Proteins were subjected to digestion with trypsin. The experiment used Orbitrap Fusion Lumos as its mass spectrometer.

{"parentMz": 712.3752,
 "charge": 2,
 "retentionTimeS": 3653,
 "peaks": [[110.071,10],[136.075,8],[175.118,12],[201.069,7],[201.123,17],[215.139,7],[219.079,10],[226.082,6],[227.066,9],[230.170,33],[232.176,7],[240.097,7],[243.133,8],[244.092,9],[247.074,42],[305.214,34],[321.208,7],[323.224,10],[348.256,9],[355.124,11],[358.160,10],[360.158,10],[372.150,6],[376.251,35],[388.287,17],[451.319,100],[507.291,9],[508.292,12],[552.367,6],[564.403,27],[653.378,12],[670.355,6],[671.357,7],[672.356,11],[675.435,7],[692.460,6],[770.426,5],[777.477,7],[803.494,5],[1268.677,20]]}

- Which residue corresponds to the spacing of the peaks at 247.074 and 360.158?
  Gap: 113.084 | Match: leucine or isoleucine (L/I) | Residue mass: 113.084

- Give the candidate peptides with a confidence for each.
  MDLEDQQIK(+304.21) [0.99]

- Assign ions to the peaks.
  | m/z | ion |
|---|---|
| 219.079 | a2 |
| 247.074 | b2 |
| 305.214 | intact tag |
| 358.160 | int DLE |
| 360.158 | b3 |
| 372.150 | int DQQ |
| 451.319 | y1 |
| 564.403 | y2 |
| 675.435 | y3-NH3 |
| 692.460 | y3 |
| 803.494 | y4-NH3 |